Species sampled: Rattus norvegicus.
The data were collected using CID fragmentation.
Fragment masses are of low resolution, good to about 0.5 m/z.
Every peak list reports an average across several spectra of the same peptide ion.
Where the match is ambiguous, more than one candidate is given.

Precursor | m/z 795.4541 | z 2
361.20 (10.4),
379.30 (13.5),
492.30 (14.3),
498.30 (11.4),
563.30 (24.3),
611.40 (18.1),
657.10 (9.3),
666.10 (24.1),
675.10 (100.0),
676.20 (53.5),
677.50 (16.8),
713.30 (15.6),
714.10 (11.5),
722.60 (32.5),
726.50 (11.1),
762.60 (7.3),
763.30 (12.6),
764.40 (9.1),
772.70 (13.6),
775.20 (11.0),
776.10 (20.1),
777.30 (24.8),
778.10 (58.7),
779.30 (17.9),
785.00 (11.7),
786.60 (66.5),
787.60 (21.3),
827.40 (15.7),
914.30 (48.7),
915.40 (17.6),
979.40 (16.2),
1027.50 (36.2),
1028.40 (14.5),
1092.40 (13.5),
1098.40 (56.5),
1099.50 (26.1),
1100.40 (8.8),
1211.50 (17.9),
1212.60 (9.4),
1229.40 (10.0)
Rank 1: LQHLALSTDIHTIK, firm
PTMs: none
Formula: C71H120N20O21
Monoisotopic mass: 1588.8937 Da
Order not shown by the fragments: L1-Q2, T12-I13
Peak assignments:
mz,ion
361.20,y3
498.30,y4
611.40,y5
726.50,y6
827.40,y7
914.30,y8
1027.50,y9
1098.40,y10
675.10,y12(2+)
379.30,b3
492.30,b4
563.30,b5
763.30,b7
979.40,b9
1092.40,b10
1229.40,b11
722.60,b13(2+)
1211.50,y11 or b11-18
786.60,parent-18(2+)
915.40,y8 iso1
1028.40,y9 iso1
1099.50,y10 iso1